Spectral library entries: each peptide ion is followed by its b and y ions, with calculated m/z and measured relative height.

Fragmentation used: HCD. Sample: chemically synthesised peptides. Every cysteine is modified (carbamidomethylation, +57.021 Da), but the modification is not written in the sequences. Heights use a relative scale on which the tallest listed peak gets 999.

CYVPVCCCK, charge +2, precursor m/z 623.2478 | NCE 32
147.113 50 y1
307.143 53 y2
324.101 561 b2
412.167 73 y6²⁺
423.170 207 b3
467.174 101 y3
627.205 274 y4
726.273 54 y5
823.326 999 y6
922.394 155 y7
1085.458 14 y8

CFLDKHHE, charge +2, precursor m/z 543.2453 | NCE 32
148.060 87 y1
285.119 999 y2
308.106 721 b2
333.154 31 y5²⁺
389.696 158 y6²⁺
421.190 231 b3
422.178 452 y3
463.230 235 y7²⁺
469.719 241 b7²⁺
536.217 144 b4
550.273 362 y4
664.312 62 b5
665.300 508 y5
778.384 894 y6
801.371 60 b6
925.453 159 y7

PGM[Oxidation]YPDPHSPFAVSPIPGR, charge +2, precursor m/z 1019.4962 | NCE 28
302.117 117 b3
329.193 203 y3
465.180 155 b4
539.330 105 y5
626.362 162 y6
677.260 999 b6
681.370 87 y13²⁺
725.430 39 y7
787.410 88 y15²⁺
796.468 22 y8
868.941 83 y16²⁺
911.372 42 b8
942.459 40 y17²⁺
970.970 30 y18²⁺
998.404 115 b9
1040.589 271 y10
1127.621 123 y11
1361.732 921 y13
1412.630 72 b13
1573.812 126 y15

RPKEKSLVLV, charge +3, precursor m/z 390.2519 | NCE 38
118.086 999 y1
231.170 257 y2
254.161 234 b2
256.153 17 b4²⁺
320.200 246 b5²⁺
363.716 203 b6²⁺
382.256 130 b3
420.259 616 b7²⁺
469.793 259 b8²⁺
511.299 274 b4
526.335 13 b9²⁺
639.394 476 b5
726.426 260 b6
839.510 305 b7
938.578 49 b8

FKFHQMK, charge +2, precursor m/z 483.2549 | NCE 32
147.113 148 y1
272.139 8 y4²⁺
276.171 186 b2
278.153 80 y2
344.682 39 b5²⁺
345.673 33 y5²⁺
406.212 214 y3
409.721 333 y6²⁺
423.239 81 b3
543.271 330 y4
560.298 49 b4
688.357 53 b5
690.339 999 y5
818.434 138 y6

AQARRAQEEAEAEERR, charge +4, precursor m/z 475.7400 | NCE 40
166.114 579 y2²⁺
175.119 534 y1
200.103 180 b2
230.635 999 y3²⁺
261.484 4 b7³⁺
271.140 13 b3
292.175 91 b5²⁺
295.156 45 y4²⁺
304.498 8 b8³⁺
327.693 38 b6²⁺
330.675 519 y5²⁺
331.220 56 y2
347.513 13 b9³⁺
391.723 51 b7²⁺
395.196 73 y6²⁺
427.241 19 b4
430.715 293 y7²⁺
456.244 243 b8²⁺
460.263 48 y3
491.906 50 y12³⁺
495.236 211 y8²⁺
520.765 589 b9²⁺
556.284 397 b10²⁺
559.757 142 y9²⁺
567.619 24 y14³⁺
575.947 49 b15³⁺
583.342 14 b5
589.305 36 y4
620.805 486 b11²⁺
623.787 46 y10²⁺
654.379 13 b6
656.324 96 b12²⁺
659.305 70 y11²⁺
660.342 41 y5
720.845 183 b13²⁺
785.366 41 b14²⁺
789.385 22 y6
860.422 12 y7
989.465 5 y8

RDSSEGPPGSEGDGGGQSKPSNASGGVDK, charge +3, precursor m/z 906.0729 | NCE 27
147.113 107 y1
262.140 176 y2
272.135 53 b2
418.230 44 y4
446.199 60 b4
475.251 115 y5
530.275 74 y11²⁺
562.283 76 y6
573.791 54 y12²⁺
575.242 274 b5
632.263 267 b6
666.331 81 y14²⁺
693.282 50 b15²⁺
721.793 48 b16²⁺
723.353 832 y16²⁺
729.316 67 b7
785.822 68 b17²⁺
809.377 157 y18²⁺
829.338 95 b18²⁺
873.898 50 y19²⁺
883.390 76 b9
893.385 235 b19²⁺
931.448 999 y10
970.422 87 b10
1042.449 53 b22²⁺
1042.978 141 y23²⁺
1059.543 45 y11
1071.488 114 y24²⁺
1077.968 64 b23²⁺
1099.465 149 b11
1121.484 71 b24²⁺
1146.575 108 y12
1156.487 73 b12
1178.505 43 b26²⁺
1179.526 57 y26²⁺
1223.042 69 y27²⁺
1228.039 139 b27²⁺
1271.513 394 b13
1285.553 269 b28²⁺
1385.556 61 b15
1442.578 45 b16
1570.636 125 b17
1657.668 70 b18

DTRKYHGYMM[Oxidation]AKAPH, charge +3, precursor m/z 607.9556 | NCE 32
156.077 999 y1
217.082 68 b2
253.130 408 y2
324.167 90 y3
401.204 229 b6²⁺
429.714 99 b7²⁺
511.233 213 y9²⁺
511.246 213 b8²⁺
576.766 96 b9²⁺
685.803 147 b11²⁺
785.369 187 b13²⁺
801.375 138 y7
801.400 138 b6
833.895 79 b14²⁺

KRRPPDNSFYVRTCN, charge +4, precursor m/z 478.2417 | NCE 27
133.061 429 y1
317.842 34 b8³⁺
325.158 26 y5²⁺
375.722 185 b6²⁺
394.139 29 y3
406.690 33 y6²⁺
432.744 105 b7²⁺
476.260 641 b8²⁺
506.276 266 b12³⁺
539.958 95 b13³⁺
549.794 999 b9²⁺
593.302 675 b14³⁺
631.325 448 b10²⁺
649.309 351 y5
812.372 196 y6
813.378 58 y13²⁺

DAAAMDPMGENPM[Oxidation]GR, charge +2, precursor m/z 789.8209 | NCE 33
175.119 56 y1
187.071 438 b2
232.140 60 y2
258.108 999 b3
329.146 494 b4
379.176 12 y3
460.186 48 b5
476.229 138 y4
502.718 274 y9²⁺
560.232 66 y10²⁺
575.213 21 b6
590.271 148 y5
719.314 143 y6
776.336 249 y7
907.376 86 y8
1004.429 830 y9
1119.456 260 y10
1250.496 119 y11

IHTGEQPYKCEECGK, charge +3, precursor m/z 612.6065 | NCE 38
147.113 145 y1
204.134 306 y2
251.150 999 b2
269.635 9 b5²⁺
333.664 18 b6²⁺
352.198 92 b3
364.165 459 y3
391.644 14 y6²⁺
409.219 20 b4
455.691 82 y7²⁺
493.208 194 y4
537.223 23 y8²⁺
538.262 92 b5
585.750 197 y9²⁺
622.250 188 y5
649.779 21 y10²⁺
666.321 190 b6
714.300 11 y11²⁺
742.811 76 y12²⁺
782.281 651 y6
793.335 159 y13²⁺
861.864 14 y14²⁺
910.376 352 y7
926.437 24 b8
1073.439 149 y8
1170.492 457 y9
1484.615 12 y12

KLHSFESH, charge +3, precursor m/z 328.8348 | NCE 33
156.077 999 y1
190.126 8 b3²⁺
242.186 48 b2
243.109 352 y2
260.114 9 y4²⁺
372.151 240 y3
372.159 240 y6²⁺
379.245 16 b3
428.701 21 y7²⁺
519.220 63 y4
606.252 108 y5
743.311 9 y6